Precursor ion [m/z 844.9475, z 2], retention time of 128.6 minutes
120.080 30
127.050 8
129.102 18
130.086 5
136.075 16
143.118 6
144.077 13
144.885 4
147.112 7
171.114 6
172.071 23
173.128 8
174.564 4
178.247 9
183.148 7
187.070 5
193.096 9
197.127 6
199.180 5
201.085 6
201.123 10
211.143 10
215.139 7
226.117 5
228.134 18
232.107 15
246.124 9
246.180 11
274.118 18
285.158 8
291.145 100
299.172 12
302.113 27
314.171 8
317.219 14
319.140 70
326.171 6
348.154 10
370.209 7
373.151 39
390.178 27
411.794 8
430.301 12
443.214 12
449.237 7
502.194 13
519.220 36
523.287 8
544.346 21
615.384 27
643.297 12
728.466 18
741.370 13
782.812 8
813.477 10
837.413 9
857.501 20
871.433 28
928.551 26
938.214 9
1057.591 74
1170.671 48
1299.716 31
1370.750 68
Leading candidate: [Carbamidomethyl]-NFAEIEAEIANLAVK
Probability: 65%
Measured neutral mass: 1687.880 Da
Fragment annotation: 120.080 = immonium F | 129.102 = y1-H2O | 130.086 = y1-NH3 | 143.118 = internal-AV-CO | 144.077 = a1 | 147.112 = y1 | 171.114 = internal-AV | 172.071 = b1 | 201.085 = internal-AE | 228.134 = internal-NL | 246.180 = y2 | 291.145 = a2 | 299.172 = internal-IAN | 302.113 = b2-NH3 | 314.171 = internal-AEI | 317.219 = y3 | 319.140 = b2 | 348.154 = internal-FAE | 370.209 = internal-ANLA | 373.151 = b3-NH3 | 390.178 = b3 | 430.301 = y4 | 443.214 = internal-AEIE | 502.194 = b4-NH3 | 519.220 = b4 | 544.346 = y5 | 615.384 = y6 | 728.466 = y7 | 857.501 = y8 | 928.551 = y9 | 1057.591 = y10 | 1170.671 = y11 | 1299.716 = y12 | 1370.750 = y13

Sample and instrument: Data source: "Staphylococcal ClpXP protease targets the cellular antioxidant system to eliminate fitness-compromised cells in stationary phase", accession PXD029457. The sample was prepared from Staphylococcus aureus. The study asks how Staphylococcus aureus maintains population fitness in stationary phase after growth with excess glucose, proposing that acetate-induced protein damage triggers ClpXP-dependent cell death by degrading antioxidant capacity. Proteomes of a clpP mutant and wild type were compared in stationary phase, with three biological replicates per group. The protease used was trypsin. Data acquired on Orbitrap Fusion Lumos.